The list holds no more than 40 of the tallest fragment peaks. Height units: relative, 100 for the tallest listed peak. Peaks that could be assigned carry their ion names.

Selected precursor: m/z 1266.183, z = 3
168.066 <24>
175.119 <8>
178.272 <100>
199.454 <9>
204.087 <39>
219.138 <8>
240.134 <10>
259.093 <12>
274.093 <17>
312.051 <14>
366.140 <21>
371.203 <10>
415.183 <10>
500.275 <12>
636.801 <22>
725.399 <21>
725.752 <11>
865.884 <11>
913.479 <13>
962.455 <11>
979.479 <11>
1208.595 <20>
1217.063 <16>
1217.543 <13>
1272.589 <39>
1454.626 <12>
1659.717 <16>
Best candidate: no confident match
Precursor neutral mass: 3795.527 Da

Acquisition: The study's record names Saccharomyces cerevisiae and Homo sapiens. Experimental condition: extract: phosphopeptides (Fe(III)-IMAC enrichment). Spectra were acquired on Orbitrap Fusion Lumos.